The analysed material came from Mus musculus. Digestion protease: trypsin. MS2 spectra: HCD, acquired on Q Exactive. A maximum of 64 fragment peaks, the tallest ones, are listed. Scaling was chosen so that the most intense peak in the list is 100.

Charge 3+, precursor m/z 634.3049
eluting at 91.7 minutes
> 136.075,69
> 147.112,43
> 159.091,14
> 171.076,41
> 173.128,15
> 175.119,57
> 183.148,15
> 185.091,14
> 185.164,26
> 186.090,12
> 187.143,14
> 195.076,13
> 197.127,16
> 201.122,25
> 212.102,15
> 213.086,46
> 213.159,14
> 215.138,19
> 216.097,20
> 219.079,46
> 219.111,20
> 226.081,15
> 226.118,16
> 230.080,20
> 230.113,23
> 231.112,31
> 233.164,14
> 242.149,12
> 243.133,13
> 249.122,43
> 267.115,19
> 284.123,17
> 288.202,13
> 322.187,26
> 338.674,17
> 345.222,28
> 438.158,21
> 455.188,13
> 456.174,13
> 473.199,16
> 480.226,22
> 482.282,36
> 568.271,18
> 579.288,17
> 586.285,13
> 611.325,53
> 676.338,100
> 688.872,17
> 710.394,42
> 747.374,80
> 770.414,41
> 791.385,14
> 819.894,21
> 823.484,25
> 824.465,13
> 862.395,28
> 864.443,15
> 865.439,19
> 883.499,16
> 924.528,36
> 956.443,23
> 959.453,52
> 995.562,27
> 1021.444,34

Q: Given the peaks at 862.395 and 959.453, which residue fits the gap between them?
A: Gap of 97.058 observed, consistent with residue mass 97.053 for proline (P).

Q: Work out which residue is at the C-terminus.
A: Arginine [R].

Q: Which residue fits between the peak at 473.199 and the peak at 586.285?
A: The gap comes to 113.086. The residue that fits is leucine or isoleucine (L/I), residue mass 113.084.

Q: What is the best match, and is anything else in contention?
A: QENTIIENPDAPQEFR
Confidence in the match: very strong

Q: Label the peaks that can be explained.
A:
y1 +R 175.119
y2 +F 322.187
y3²⁺ +E 226.118
y4 +Q 579.288
y5 +P 676.338
y5²⁺ 338.674
y6 +A 747.374
y7 +D 862.395
y8 +P 959.453
y8²⁺ 480.226
b4 473.199
b5 +I 586.285
b4-H2O 455.188
b4-NH3 456.174
b5-H2O 568.271
a2 230.113
internal PDA 284.123